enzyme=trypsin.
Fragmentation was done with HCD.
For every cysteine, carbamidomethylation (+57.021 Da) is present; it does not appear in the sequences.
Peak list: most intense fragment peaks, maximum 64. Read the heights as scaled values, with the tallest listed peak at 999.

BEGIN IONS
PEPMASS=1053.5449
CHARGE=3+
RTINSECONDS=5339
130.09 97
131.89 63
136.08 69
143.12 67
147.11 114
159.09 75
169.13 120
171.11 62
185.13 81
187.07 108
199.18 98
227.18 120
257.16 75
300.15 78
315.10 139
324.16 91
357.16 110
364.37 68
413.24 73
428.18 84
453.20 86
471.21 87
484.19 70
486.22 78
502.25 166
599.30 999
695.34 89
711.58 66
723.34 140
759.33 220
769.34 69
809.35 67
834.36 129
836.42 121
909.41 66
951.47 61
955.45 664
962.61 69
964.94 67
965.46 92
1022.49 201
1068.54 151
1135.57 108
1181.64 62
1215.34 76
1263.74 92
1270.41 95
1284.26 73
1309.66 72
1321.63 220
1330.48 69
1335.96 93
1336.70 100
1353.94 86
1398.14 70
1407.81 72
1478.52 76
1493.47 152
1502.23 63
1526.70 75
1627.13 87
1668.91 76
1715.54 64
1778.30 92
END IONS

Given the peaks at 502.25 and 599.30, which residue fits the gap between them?
The residue mass of proline (P) is 97.05, which matches the gap of 97.05.

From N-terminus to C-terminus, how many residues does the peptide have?
Number of residues: 28.

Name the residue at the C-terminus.
Lysine (K)

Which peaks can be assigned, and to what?
147.11 is y1, 502.25 is y4, 599.30 is y5, 300.15 is y5++, 759.33 is y6, 955.45 is y8, 1068.54 is y9, 1181.64 is y10, 1407.81 is y12, 185.13 is b2, 413.24 is b4, 723.34 is b6, 836.42 is b7, 965.46 is b8, 1022.49 is b9, 1135.57 is b10, 1321.63 is b12, 130.09 is y1-NH3, 695.34 is a6, 143.12 is internal-GI-CO, 171.11 is internal-GI, 187.07 is internal-EG, 199.18 is internal-LI-CO, 227.18 is internal-LI, 324.16 is internal-PPE, 357.16 is internal-PVC, 453.20 is internal-PPEE, 484.19 is internal-CPPE, 136.08 is Y immonium

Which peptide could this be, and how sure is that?
ALIDM[Oxidation]YIEGIADLGEMILLLPVCPPEEK 99%

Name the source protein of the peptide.
Glutathione S-transferase A1 (GSTA1, P08263), residues 90 to 117.

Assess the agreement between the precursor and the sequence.
Calc. m/z 1053.5406, error +4.0 ppm.

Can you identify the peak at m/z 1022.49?
m/z 1022.49 represents b9, namely the first 9 residues (ALIDMYIEG), charge 1+.